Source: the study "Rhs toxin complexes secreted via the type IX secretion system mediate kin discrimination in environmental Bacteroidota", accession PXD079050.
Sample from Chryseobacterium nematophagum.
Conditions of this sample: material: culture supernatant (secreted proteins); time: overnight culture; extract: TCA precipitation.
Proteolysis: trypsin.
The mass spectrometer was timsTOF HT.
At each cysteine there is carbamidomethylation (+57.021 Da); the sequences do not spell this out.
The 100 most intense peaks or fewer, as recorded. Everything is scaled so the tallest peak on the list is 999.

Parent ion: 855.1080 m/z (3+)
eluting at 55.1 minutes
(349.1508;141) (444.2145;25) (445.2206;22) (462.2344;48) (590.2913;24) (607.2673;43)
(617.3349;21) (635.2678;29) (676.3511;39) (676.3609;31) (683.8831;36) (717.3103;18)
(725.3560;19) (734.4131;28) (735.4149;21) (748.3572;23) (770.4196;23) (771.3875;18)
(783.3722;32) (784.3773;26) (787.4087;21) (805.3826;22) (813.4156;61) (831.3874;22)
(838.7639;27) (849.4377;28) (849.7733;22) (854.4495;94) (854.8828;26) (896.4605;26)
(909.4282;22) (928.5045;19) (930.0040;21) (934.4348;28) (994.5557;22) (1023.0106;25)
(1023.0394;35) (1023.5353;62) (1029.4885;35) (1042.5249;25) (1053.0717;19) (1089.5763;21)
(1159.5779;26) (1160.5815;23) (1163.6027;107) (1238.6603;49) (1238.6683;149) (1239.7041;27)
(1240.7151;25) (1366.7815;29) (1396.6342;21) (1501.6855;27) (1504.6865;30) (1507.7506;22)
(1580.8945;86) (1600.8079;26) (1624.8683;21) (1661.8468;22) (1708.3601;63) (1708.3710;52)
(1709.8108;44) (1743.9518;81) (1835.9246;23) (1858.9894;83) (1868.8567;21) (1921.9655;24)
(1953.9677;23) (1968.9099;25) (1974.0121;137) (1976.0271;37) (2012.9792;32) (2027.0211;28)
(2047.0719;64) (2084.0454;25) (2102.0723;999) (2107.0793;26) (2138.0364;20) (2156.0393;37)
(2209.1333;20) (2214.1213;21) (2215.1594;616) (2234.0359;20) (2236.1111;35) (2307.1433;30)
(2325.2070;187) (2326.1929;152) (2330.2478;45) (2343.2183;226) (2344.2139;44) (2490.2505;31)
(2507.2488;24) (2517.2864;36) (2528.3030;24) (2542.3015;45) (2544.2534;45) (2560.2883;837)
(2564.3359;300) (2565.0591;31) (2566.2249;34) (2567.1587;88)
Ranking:
- GYQLGADDYITKPFDTELLLYK (prob. 99%)
Modified residues: none | Molecular formula: C120H179N25O37 | Calculated monoisotopic mass: 2562.2894 Da | Precursor mass error: +5.0 ppm | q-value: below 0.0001 | Organism: Chryseobacterium nematophagum | Stretches of unproven order: G1-Y2, P13-F14, D15-K22
Peak assignments: 349.15 is b3, 462.23 is b4, 590.29 is b6, 683.88 is y11²⁺, 734.41 is y12²⁺, 849.44 is p-NH3³⁺, 849.77 is p-NH3³⁺+i, 930.00 is y15²⁺, 994.56 is y8, 1023.04 is y17²⁺, 1023.54 is y17²⁺+i, 1042.52 is y18-H2O²⁺, 1163.60 is y20-NH3²⁺, 1238.67 is y10, 1366.78 is y11, 1580.89 is y13, 1743.95 is y14, 1858.99 is y15, 1974.01 is y16, 2027.02 is y17-H2O, 2084.05 is y18-H2O, 2102.07 is y18, 2215.16 is y19, 2236.11 is b20-H2O, 2325.21 is y20-H2O, 2326.19 is y20-H2O+i, 2343.22 is y20, 2344.21 is y20+i